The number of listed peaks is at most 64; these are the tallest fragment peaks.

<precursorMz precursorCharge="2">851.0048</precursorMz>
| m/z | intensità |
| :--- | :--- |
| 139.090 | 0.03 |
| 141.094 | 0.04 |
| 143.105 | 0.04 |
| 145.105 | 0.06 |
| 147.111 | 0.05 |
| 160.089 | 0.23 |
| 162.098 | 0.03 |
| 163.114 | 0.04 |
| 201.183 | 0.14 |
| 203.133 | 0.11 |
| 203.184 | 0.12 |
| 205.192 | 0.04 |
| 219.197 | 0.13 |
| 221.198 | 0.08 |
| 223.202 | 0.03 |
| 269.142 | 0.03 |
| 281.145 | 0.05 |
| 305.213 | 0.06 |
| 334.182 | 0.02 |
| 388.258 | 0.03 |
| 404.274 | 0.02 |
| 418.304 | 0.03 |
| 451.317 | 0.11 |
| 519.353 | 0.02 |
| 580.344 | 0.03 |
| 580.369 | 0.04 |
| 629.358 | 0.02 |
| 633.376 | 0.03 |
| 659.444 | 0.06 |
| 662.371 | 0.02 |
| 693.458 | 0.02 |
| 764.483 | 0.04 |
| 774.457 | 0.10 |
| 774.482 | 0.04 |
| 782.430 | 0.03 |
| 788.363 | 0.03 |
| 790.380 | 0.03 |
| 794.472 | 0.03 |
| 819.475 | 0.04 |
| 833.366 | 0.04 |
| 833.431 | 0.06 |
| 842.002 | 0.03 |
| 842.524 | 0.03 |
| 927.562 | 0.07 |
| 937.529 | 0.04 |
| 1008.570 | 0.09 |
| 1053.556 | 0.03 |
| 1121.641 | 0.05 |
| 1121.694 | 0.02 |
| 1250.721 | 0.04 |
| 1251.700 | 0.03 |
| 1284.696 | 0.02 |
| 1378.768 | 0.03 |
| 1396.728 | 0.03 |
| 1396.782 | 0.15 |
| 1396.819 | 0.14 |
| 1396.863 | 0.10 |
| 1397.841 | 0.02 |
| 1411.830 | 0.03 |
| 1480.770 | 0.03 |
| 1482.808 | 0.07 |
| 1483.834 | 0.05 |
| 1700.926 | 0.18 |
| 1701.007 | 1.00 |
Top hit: [Acetyl]-ALK[iTRAQ8plex]DYAIEK[iTRAQ8plex] (high)
Modifications: acetylation on the N-terminus, an iTRAQ 8-plex tag on K3 and an iTRAQ 8-plex tag on K9; Formula: C64[13C]14H129N17[15N]2O22; Calculated mass: 1699.9970 Da; Error: -1.1 ppm; Matched intensity: 39%; Bonds covered: 7 of 8; Source protein: DNA replication licensing factor MCM7 (Mcm7, Q61881); Species: Mus musculus; Stretches of unproven order: L2-K3
Ions assigned:
tag ion 305.213
y1 451.317
y2 580.369
b3 659.444
y3 693.458
y4 764.483
b4 774.457
y8^2+ 794.472
p-H2O^2+ 842.002
y5 927.562
b5 937.529
b6 1008.570
b7 1121.641
p 1701.007

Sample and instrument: In terms of species, the sample is from Mus musculus. Sample details: material: cultured fibroblast cells; time: 24 h treatment; medium: DMEM with 10% fetal bovine serum; mixed in run: normal NIH-3T3 and Ras-transformed NIH-3T3 cells treated with vehicle (DMSO), geldanamycin, PU-H71 or pochoxime A. The peptides come from proteins digested with trypsin. The experiment used TripleTOF 5600 as its mass spectrometer.